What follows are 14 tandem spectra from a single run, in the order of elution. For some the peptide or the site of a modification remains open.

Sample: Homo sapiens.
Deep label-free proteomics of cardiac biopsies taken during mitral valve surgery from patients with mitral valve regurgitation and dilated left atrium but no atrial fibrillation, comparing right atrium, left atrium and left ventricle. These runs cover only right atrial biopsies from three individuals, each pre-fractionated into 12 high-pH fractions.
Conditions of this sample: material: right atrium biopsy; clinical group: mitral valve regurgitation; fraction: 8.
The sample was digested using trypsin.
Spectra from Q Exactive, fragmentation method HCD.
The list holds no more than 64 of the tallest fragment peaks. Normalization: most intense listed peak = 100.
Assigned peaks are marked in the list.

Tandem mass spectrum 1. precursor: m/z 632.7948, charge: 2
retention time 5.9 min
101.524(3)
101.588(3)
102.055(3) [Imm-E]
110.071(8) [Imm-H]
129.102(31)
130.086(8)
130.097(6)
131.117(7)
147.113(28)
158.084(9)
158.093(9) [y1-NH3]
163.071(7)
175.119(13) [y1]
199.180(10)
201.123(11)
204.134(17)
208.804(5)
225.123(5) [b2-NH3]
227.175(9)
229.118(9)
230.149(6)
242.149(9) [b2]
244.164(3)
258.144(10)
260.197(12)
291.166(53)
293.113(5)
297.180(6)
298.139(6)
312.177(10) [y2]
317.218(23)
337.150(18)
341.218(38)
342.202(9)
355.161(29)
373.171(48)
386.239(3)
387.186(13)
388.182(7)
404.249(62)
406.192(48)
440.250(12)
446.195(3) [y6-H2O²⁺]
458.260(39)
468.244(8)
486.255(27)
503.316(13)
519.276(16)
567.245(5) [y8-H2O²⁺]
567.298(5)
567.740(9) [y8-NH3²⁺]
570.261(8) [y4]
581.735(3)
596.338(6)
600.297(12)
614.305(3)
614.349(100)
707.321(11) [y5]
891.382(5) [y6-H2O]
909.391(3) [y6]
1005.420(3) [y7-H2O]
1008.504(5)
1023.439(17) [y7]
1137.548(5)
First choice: IQNW(ox)HEEHR (40%); something unlisted (60%)

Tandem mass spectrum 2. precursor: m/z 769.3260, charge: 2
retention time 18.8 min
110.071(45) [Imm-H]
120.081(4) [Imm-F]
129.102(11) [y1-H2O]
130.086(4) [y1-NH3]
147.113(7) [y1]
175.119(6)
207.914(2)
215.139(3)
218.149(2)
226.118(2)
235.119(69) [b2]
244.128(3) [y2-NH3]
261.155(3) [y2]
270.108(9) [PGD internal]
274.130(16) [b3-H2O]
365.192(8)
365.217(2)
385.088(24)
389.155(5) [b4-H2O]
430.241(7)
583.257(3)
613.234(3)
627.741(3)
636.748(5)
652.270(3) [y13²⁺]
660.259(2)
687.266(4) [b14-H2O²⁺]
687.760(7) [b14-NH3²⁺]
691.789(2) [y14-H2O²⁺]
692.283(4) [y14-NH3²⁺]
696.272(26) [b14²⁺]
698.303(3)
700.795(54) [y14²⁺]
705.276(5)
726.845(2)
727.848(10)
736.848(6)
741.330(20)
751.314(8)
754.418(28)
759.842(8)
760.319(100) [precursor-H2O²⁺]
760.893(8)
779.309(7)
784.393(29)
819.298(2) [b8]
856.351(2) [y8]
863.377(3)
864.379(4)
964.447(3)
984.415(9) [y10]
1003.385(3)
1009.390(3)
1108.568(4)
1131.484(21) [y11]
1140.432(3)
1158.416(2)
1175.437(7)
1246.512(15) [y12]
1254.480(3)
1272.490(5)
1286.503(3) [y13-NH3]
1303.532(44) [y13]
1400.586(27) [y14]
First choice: HPGDFGADAQGAMNK and a sodium ion in place of a proton (+21.982 Da), position not fixed by the fragments (90%)
Protein match: Myoglobin (MB, P02144)

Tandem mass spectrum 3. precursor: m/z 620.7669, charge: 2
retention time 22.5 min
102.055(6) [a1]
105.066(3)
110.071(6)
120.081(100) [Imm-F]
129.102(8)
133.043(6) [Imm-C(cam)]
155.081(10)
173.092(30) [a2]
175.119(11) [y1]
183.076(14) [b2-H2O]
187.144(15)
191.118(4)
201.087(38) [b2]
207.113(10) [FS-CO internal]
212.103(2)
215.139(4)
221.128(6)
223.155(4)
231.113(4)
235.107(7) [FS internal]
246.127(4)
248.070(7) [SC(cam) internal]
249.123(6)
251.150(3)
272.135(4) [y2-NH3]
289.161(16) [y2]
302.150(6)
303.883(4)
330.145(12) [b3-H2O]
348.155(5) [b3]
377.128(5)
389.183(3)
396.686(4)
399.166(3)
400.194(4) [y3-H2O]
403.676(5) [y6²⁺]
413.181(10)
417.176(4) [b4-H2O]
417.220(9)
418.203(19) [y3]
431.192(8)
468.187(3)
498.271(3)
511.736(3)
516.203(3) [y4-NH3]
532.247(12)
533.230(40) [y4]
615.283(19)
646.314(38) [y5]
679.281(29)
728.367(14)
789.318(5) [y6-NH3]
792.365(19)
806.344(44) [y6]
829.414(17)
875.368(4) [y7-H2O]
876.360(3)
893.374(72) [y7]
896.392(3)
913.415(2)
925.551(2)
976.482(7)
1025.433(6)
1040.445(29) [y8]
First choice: EAFSC(cam)IDQ(deam)NR (95%)
Mods: carbamidomethylation on C5 and deamidation on Q8
Monoisotopic mass: 1239.5190 Da
Bond coverage: 8 of 9
Protein match: Myosin regulatory light chain 2, atrial isoform (MYL7, Q01449)

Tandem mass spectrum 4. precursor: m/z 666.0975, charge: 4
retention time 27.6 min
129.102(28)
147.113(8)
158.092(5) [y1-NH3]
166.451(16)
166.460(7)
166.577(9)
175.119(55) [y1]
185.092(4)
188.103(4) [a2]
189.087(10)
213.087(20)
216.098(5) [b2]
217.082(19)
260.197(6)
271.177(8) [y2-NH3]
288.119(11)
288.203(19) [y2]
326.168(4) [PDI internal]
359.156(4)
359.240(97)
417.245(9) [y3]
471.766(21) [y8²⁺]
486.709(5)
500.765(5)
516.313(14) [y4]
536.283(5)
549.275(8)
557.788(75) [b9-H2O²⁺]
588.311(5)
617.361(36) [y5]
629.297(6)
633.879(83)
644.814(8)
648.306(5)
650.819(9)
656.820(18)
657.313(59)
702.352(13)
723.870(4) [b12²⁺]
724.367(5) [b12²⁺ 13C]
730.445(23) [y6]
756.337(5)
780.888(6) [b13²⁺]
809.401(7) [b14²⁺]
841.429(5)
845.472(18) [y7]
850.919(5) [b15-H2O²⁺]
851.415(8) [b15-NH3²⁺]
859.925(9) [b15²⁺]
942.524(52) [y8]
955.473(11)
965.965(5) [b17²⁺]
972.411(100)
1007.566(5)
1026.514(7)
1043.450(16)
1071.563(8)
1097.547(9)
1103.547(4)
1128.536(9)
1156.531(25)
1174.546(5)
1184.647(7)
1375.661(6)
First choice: NTKPYRKDENSINGTPDITVEIR as its M+1 isotope (99%)
Mods: none
Monoisotopic mass: 2659.3566 Da
Bond coverage: 12 of 22
Protein match: Glycogen debranching enzyme (AGL, P35573)

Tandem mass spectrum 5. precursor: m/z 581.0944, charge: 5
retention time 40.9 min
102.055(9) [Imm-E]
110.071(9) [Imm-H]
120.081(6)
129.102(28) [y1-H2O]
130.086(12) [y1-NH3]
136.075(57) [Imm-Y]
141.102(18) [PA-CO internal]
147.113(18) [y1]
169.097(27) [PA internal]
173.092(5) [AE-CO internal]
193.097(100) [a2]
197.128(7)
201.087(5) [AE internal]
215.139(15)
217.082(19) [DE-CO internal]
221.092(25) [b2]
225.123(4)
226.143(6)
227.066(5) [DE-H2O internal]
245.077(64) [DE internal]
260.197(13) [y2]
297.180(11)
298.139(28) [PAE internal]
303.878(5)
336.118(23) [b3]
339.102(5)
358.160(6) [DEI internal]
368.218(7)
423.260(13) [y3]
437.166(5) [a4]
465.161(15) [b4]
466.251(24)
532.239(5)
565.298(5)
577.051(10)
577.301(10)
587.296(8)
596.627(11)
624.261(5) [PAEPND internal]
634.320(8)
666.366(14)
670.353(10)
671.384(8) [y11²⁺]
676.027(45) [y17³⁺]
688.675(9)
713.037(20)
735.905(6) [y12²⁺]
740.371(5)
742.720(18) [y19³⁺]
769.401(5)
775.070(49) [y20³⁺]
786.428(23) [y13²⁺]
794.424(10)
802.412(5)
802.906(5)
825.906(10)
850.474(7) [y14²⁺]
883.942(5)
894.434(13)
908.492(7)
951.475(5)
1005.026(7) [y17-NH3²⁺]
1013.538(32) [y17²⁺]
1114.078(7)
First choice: GYDEIPAEPNDKTEILRDGNHLYLK as its M+1 isotope (99%)
Mods: none
Monoisotopic mass: 2899.4352 Da
Bond coverage: 13 of 24
Protein match: Titin (TTN, Q8WZ42)

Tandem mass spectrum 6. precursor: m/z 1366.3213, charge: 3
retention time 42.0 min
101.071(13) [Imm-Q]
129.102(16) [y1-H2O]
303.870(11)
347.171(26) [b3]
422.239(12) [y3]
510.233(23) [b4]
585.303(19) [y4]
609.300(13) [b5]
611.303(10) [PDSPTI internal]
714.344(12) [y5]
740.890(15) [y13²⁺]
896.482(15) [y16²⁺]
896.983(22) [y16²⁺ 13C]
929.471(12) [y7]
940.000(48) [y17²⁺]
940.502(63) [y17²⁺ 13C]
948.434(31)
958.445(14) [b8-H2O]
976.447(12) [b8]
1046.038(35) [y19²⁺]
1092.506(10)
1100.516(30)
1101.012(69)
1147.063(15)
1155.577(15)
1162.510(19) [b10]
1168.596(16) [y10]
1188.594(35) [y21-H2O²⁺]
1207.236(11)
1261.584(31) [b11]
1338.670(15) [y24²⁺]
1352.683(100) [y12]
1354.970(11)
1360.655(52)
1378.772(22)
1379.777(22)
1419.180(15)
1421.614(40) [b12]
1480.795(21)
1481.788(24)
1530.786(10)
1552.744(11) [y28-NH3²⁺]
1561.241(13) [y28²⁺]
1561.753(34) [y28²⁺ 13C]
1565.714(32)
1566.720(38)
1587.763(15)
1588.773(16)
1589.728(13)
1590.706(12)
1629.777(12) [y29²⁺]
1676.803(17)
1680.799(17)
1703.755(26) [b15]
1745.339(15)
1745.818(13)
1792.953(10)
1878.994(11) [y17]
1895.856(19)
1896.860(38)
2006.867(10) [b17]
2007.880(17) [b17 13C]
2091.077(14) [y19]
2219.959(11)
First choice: AFQYVETHGEVC(cam)PANW(ox)TPDSPTIKPSPAASKEYFQK (70%); something unlisted (30%)

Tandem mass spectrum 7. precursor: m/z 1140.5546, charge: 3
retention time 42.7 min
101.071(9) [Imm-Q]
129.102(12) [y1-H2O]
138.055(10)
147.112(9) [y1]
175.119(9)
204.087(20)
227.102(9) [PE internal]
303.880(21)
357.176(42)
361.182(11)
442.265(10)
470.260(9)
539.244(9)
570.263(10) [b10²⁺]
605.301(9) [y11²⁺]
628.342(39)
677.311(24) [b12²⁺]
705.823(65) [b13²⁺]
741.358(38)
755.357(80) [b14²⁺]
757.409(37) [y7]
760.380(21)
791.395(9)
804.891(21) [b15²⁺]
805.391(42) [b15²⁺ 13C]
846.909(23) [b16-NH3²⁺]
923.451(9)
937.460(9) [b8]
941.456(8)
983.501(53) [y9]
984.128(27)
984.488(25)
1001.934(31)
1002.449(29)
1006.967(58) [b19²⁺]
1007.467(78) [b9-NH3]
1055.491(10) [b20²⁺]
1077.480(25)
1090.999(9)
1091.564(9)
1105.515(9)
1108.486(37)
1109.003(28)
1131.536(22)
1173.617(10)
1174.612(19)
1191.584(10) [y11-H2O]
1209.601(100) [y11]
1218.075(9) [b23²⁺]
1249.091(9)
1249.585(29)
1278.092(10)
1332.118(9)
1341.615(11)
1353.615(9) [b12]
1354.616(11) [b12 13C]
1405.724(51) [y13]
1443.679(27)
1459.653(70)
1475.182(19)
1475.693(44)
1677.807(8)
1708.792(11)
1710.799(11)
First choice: RAPQAFEHSDVDGVVTSTDPVPEPEPSPLESK as its M+2 isotope (90%)
Mods: none
Monoisotopic mass: 3416.6372 Da
Bond coverage: 12 of 31
Protein match: Junctional cadherin 5-associated protein (JCAD, Q9P266)

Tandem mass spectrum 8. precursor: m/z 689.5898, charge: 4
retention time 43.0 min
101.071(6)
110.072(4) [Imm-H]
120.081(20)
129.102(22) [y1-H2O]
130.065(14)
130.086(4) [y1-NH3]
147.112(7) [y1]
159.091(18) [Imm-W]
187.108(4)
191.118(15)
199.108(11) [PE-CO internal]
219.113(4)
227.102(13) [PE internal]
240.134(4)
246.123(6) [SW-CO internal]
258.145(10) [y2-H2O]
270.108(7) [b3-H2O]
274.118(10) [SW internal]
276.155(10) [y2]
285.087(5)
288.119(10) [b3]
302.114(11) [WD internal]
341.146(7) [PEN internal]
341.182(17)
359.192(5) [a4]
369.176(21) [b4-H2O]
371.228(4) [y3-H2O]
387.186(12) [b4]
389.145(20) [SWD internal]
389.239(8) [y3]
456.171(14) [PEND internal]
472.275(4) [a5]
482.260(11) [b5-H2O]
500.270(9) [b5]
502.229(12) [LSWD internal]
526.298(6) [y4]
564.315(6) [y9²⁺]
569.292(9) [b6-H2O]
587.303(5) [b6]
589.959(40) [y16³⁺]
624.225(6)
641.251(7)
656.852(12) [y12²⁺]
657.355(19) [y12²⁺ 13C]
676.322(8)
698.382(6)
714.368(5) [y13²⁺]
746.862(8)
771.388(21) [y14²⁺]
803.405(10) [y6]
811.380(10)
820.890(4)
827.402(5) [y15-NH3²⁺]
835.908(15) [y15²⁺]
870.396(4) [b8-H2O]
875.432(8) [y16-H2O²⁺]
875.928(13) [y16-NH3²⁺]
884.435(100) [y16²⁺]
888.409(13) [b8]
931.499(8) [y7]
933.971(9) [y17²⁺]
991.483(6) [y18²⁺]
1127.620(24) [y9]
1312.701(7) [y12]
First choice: ESAVLSWDVPENDGGAPVKNYHIEK as its M+1 isotope (99%)
Mods: none
Monoisotopic mass: 2753.3297 Da
Bond coverage: 18 of 24
Protein match: Titin (TTN, Q8WZ42)

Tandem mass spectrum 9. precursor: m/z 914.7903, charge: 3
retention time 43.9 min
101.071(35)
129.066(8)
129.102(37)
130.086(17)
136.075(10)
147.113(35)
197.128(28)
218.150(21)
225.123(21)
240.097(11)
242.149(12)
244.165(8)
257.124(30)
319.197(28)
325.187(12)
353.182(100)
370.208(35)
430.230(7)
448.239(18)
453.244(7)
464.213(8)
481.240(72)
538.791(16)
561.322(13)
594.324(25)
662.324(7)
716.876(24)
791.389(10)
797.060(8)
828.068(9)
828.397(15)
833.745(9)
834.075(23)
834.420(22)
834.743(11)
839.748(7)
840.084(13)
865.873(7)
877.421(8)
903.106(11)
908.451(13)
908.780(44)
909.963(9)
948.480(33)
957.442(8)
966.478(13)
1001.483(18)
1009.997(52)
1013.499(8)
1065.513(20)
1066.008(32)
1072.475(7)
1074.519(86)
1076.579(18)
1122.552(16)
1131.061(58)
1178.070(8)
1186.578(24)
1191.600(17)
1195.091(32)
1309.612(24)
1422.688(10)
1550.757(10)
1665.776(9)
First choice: none found

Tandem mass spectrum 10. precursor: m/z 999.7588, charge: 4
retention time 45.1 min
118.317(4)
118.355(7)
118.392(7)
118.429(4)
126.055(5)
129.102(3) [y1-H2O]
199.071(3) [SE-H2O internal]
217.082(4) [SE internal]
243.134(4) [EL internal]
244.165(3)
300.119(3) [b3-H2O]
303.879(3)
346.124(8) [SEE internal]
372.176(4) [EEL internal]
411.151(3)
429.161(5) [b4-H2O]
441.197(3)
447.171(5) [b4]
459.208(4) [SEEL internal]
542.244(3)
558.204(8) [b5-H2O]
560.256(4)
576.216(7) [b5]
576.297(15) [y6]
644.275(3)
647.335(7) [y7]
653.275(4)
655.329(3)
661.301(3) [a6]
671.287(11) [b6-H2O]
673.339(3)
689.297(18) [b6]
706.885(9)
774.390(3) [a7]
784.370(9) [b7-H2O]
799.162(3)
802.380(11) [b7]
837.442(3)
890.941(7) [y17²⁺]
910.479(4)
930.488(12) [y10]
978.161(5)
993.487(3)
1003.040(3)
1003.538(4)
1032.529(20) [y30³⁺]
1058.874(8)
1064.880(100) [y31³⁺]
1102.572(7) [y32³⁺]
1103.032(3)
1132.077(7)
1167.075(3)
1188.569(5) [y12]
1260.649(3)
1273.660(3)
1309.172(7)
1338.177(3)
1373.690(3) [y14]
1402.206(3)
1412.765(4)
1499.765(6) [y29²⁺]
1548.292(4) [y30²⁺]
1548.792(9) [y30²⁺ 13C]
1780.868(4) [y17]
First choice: ETSEELLPPPVQTQIKGHASAPYFGKEEPSVAPSSTGK as its M+2 isotope (90%)
Mods: none
Monoisotopic mass: 3993.0007 Da
Bond coverage: 12 of 37
Protein match: NADH dehydrogenase [ubiquinone] 1 alpha subcomplex assembly factor 2 (NDUFAF2, Q8N183)

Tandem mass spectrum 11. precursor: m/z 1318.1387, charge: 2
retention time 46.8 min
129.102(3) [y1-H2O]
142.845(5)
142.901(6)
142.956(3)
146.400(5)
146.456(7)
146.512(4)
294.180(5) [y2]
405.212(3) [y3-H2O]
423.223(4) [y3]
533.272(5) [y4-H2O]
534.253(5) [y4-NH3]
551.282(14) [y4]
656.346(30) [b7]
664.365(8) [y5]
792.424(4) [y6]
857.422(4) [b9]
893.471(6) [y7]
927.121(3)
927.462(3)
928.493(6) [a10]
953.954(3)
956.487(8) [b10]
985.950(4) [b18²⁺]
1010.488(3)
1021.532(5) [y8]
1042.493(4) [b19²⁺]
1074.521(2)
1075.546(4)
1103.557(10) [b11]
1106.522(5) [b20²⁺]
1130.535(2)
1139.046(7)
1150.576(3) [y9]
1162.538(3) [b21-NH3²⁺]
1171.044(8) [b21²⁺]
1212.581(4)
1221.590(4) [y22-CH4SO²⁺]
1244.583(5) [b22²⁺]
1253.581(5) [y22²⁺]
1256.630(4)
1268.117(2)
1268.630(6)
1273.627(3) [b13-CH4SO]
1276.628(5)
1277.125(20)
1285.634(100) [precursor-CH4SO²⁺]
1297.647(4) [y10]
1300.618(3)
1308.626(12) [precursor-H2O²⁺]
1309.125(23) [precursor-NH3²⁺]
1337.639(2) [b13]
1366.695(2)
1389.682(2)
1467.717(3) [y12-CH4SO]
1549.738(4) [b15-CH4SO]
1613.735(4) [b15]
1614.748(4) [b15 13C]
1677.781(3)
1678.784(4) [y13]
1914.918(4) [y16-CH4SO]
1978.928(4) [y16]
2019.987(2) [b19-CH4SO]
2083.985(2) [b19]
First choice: KRAGGAN(deam)SNVFSM(ox)FEQTQIQEFK as its M+1 isotope (90%)
Mods: deamidation on N7 and oxidation on M13
Monoisotopic mass: 2633.2544 Da
Bond coverage: 15 of 22
Protein match: Myosin regulatory light chain 2, ventricular/cardiac muscle isoform (MYL2, P10916)

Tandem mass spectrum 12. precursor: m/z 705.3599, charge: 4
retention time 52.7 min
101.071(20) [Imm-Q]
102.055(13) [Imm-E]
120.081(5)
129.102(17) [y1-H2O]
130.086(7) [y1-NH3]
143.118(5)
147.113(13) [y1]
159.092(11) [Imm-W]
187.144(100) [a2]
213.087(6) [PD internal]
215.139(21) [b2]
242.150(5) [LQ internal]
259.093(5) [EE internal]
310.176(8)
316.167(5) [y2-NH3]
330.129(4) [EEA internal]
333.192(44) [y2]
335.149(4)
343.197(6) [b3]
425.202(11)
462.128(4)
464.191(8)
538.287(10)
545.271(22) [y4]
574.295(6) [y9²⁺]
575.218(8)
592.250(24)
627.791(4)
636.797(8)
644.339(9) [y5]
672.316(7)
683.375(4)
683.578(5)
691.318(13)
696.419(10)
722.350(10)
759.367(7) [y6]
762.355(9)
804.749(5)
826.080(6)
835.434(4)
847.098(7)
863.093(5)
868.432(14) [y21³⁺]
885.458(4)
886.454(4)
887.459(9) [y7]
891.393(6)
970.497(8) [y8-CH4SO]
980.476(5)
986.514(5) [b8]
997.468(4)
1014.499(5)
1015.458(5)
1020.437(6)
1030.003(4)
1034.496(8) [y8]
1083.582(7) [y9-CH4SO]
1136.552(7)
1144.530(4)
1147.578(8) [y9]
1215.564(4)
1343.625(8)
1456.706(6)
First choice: TLQMLRENLEEEAIIM(ox)KDVPDWK as its M+1 isotope (99%)
Mods: oxidation on M16
Monoisotopic mass: 2816.4089 Da
Bond coverage: 11 of 22
Protein match: NADH dehydrogenase [ubiquinone] 1 alpha subcomplex subunit 13 (NDUFA13, Q9P0J0)

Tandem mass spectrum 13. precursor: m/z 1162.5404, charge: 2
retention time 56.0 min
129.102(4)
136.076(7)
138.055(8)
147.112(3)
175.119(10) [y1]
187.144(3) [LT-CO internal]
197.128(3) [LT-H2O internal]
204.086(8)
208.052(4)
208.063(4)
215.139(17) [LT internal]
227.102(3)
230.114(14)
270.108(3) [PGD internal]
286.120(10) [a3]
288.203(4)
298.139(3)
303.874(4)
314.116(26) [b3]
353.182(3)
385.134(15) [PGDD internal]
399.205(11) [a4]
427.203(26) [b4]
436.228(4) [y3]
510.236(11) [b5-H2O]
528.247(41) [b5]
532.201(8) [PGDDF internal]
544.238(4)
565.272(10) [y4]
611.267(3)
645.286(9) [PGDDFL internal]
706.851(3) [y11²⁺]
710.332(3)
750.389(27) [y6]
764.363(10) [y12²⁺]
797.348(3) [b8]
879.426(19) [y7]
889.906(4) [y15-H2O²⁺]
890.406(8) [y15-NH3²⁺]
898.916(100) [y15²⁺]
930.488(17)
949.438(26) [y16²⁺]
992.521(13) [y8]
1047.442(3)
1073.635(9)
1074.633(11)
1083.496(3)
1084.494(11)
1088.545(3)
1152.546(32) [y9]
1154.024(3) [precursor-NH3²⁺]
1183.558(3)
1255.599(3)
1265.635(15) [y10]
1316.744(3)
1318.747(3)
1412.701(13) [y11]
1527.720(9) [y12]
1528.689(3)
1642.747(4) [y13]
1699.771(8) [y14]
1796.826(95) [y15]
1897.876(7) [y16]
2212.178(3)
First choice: C(pyrocam)GILTPGDDFLC(cam)LEGKEFNR (70%); something unlisted (30%)

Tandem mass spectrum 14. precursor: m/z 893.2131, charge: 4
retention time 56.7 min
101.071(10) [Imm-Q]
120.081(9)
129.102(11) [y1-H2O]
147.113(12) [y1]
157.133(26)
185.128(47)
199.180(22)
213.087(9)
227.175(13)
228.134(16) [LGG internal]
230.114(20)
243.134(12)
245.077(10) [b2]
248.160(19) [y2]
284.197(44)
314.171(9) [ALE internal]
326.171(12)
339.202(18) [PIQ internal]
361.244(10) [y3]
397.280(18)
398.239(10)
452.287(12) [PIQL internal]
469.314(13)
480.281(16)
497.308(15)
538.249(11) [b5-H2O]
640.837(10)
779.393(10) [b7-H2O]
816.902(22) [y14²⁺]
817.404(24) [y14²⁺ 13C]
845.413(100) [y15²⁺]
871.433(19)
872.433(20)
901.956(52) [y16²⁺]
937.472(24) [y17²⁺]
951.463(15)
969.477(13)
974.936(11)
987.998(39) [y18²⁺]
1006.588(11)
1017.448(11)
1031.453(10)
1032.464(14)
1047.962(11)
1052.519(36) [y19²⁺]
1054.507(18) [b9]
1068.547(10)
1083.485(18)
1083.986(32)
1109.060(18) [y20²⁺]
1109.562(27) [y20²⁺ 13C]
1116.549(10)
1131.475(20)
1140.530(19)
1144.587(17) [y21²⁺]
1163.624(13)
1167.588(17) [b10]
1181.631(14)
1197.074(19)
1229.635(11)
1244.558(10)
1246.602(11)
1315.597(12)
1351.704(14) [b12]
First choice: EDTPIQLQELLALETALGGQC(cam)VDRQEVAEITK as its M+2 isotope (90%)
Mods: carbamidomethylation on C21
Monoisotopic mass: 3566.8138 Da
Bond coverage: 14 of 31
Protein match: Telethonin (TCAP, O15273)